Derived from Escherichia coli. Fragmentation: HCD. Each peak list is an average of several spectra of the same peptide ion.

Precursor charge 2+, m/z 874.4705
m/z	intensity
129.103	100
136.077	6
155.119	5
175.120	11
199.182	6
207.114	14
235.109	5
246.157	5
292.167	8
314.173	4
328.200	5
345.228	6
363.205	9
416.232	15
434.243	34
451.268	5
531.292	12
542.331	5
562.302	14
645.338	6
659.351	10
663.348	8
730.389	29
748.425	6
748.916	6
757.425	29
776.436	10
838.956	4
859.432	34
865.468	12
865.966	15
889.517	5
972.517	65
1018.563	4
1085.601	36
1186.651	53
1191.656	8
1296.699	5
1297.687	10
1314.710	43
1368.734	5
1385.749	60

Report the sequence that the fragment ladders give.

The precursor is at m/z 874.4705, its charge is 2+, and its neutral mass is 1746.926 Da.

y series from the C-terminal end, starting value H2O + H+ (19.018):
y1 175.120: +156.102 = R
y2 246.157: +71.037 = A
y3 345.228: +99.071 = V
y 531.292: +186.064 = a mass that would fit W, or A + D, or E + G
y 659.351: +128.059 = Q
y 730.389: +71.038 = A
y 859.432: +129.043 = E
y 972.517: +113.085 = L/I
y 1085.601: +113.084 = L/I
y 1186.651: +101.050 = T
y 1314.710: +128.059 = Q
y 1385.749: +71.039 = A
Going from the last y ion to the whole peptide (MH+): 362.18 = a stretch of undetermined residues

b series (read from the N-terminus; start 1.007, a proton):
b2 235.109: +234.102 = a mass that would fit A + Y, or F + S, or H + P
b3 363.205: +128.096 = K
b4 434.243: +71.038 = A
b5 562.302: +128.059 = Q
b6 663.348: +101.046 = T
b7 776.436: +113.088 = L/I
b8 889.517: +113.081 = L/I
b9 1018.563: +129.046 = E

Partial sequence: <234.102>KAQTLLEAQ<186.064>VAR. L stands for leucine or isoleucine, which have the same mass.

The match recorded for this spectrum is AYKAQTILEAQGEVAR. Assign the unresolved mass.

AY weighs 234.100, for the gap of 234.102.
GE weighs 186.064, for the gap of 186.064.
Peptide mass: 1746.926 Da (calculated).

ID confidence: 99%
Marked peaks: imm(Y) = 136.077; y1 = 175.120; a2 = 207.114; b2 = 235.109; y2 = 246.157; int(YK) = 292.167; int(LEA) = 314.173; y3-17 = 328.200; y3 = 345.228; b3 = 363.205; b4-18 = 416.232; b4 = 434.243; y5 = 531.292; b5 = 562.302; b6-18 = 645.338; y6 = 659.351; b6 = 663.348; y7 = 730.389; y14-18^2+ = 748.425; y14-17^2+ = 748.916; y14^2+ = 757.425; b7 = 776.436; y15^2+ = 838.956; y8 = 859.432; prec-18^2+ = 865.468; prec-17^2+ = 865.966; b8 = 889.517; y9 = 972.517; b9 = 1018.563; y10 = 1085.601; y11 = 1186.651; y12-18 = 1296.699; y12-17 = 1297.687; y12 = 1314.710; y13 = 1385.749